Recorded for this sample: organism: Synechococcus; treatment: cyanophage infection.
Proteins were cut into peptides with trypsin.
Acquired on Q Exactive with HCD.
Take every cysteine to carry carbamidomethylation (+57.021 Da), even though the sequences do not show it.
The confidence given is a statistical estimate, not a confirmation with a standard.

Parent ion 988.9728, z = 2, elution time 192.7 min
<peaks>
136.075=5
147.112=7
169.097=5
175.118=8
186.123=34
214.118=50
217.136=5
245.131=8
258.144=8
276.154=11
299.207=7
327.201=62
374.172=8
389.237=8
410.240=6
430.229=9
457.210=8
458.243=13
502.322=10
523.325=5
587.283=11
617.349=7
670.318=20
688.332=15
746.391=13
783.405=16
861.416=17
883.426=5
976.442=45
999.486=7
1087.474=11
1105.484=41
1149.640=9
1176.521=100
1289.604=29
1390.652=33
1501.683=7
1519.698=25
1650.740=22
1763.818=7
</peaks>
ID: NVLMETIAEN[+0.9840]DEDLIEK
Reliability: secure
Chemical formula: C83H137N19O34S | Calculated monoisotopic mass: 1975.9296 Da | Explained intensity: 91% | Cleavages seen: 15 of 16 | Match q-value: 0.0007 | Residues the ladder does not order: N1-V2
Assigned peaks:
y1	147.11
a2	186.12
b2	214.12
internal LM-CO	217.14
internal LM	245.13
y2-H2O	258.14
y2	276.15
a3	299.21
b3	327.20
internal LME	374.17
y3	389.24
b4	458.24
y4	502.32
b5	587.28
y5	617.35
b6-H2O	670.32
b6	688.33
y6	746.39
b7-H2O	783.41
y7	861.42
y8	976.44
y9-H2O	1087.47
y9	1105.48
y10	1176.52
y11	1289.60
y12	1390.65
y13-H2O	1501.68
y13	1519.70
y14	1650.74
y15	1763.82